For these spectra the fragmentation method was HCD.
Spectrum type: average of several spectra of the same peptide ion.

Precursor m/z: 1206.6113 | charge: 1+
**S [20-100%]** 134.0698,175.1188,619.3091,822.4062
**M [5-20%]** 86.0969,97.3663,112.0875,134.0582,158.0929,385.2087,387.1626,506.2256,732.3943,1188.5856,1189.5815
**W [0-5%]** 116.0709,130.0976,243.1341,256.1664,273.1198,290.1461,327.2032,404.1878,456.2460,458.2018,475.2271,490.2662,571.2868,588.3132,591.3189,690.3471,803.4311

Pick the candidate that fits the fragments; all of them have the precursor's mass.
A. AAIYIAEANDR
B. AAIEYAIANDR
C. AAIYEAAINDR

The answer is AAIEYAIANDR, option B.

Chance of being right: 99%
Marked peaks: 175.1188 is y1 | 619.3091 is b6 | 822.4062 is y7 | 86.0969 is immonium L/I | 1189.5815 is precursor-17 | 112.0875 is immonium R-17 | 385.2087 is b4 | 732.3943 is b7 | 591.3189 is a6 | 290.1461 is y2 | 571.2868 is y5-17 | 256.1664 is b3 | 475.2271 is y4 | 588.3132 is y5 | 243.1341 is IE internal | 404.1878 is y3 | 803.4311 is b8